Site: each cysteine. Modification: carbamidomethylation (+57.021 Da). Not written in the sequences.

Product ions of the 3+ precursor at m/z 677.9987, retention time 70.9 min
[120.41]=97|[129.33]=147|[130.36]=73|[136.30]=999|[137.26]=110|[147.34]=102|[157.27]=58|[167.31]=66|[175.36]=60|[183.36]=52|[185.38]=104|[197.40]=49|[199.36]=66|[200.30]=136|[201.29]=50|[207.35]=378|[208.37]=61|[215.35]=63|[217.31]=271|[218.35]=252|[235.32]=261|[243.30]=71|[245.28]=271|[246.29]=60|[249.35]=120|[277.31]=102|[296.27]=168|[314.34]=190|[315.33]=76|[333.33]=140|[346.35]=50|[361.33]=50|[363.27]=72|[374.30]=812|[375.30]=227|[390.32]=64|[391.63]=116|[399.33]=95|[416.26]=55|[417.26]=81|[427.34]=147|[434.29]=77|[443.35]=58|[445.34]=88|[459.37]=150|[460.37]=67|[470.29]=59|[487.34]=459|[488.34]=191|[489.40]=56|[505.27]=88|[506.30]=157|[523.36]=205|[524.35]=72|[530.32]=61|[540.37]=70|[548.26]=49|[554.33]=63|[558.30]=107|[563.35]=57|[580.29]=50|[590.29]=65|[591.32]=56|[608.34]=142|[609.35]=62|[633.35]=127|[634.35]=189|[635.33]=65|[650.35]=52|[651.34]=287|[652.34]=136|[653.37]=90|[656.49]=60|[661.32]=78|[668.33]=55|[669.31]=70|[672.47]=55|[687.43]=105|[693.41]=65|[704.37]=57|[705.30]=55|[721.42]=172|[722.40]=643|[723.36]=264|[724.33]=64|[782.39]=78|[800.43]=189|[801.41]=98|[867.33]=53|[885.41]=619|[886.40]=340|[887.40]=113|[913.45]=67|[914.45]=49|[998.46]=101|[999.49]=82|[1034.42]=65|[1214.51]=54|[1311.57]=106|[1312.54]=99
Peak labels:
- 147.34: y1 +K
- 333.33: y3 +DA
- 523.36: y4 +W[Trp->Kynurenin]
- 651.34: y5 +Q
- 722.40: y6 +A
- 885.41: y7 +Y
- 443.35: y7(2+)
- 998.46: y8 +I
- 1214.51: y10 +SE
- 1311.57: y11 +P
- 235.32: b2 +YA
- 608.34: b5 +PFE
- 721.42: b6 +I
- 1034.42: b9 +PSE
- 505.27: y4-H2O
- 506.30: y4-NH3
- 633.35: y5-H2O
- 634.35: y5-NH3
- 314.34: b3-H2O
- 590.29: b5-H2O
- 800.43: b7-H2O
- 207.35: a2
- 136.30: imm Y
- 524.35: y4 isotope
- 609.35: b5 isotope
- 635.33: y5-NH3 isotope
- 652.34: y5 isotope
- 723.36: y6 isotope
- 801.41: b7-H2O isotope
- 886.40: y7 isotope
- 1312.54: y11 isotope
Interpretation: YAPFEIPSEIYAQW[Trp->Kynurenin]DAK (0.90)
Formula: C96H134N20O29 | Calculated mass: 2030.9626 Da | Mass error: +5.8 ppm | Matched intensity: 47% | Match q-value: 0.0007 | Protein: Transketolase 1 (tktA, P27302) | Residues: 281-297 | Species: Escherichia coli | Residues the ladder does not order: Y1-A2, P3-E5, S8-E9, D15-A16

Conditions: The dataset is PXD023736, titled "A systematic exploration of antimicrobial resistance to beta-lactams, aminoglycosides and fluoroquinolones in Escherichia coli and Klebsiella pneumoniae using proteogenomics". The analysed material came from Escherichia coli. Sample details: material: cell pellet; medium: Mueller-Hinton II broth; time: overnight culture. Proteins were cut into peptides with trypsin. Acquired on Orbitrap Fusion Lumos with HCD. The fragment scans are low resolution (about ±0.5 m/z).